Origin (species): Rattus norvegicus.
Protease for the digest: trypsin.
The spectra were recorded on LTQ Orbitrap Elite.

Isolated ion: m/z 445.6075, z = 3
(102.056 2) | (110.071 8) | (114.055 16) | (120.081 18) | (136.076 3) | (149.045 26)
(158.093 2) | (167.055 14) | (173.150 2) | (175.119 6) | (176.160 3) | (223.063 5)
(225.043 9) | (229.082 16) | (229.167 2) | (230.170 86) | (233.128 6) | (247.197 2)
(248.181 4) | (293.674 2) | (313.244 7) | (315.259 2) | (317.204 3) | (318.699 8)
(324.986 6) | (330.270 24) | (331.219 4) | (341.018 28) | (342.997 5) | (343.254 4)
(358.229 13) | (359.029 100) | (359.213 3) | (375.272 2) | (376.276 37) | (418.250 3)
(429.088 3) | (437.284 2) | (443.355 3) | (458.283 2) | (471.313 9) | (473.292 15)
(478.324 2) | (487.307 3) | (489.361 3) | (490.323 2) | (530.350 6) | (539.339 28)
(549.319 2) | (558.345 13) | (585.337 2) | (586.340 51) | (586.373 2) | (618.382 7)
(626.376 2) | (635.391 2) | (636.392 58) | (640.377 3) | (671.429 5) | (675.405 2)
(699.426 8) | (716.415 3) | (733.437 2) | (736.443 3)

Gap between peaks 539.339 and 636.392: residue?
The difference is 97.053, which corresponds to proline (P), residue mass 97.053.

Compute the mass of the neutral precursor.
By the relation M = (m/z − 1.00728) × 3, M is 1333.801 Da.

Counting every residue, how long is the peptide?
It has 7 residues.

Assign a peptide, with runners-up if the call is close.
[Acetyl]-ADK[TMT6plex]LPYK[TMT6plex] [0.98]

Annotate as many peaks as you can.
y1 376.28 | y2 539.34 | y3 636.39 | y3(2+) 318.70 | b1 114.06 | b2 229.08 | b3 586.34 | b3(2+) 293.67 | b4 699.43 | y3-H2O 618.38 | a3 558.35 | a4 671.43 | int DK[TMT6plex]L 586.37 | Imm-Y 136.08 | cleaved tag 230.17

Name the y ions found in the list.
y1, y2 and y3.

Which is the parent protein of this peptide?
Adenosylhomocysteinase (Ahcy, P10760), residues 2 to 8.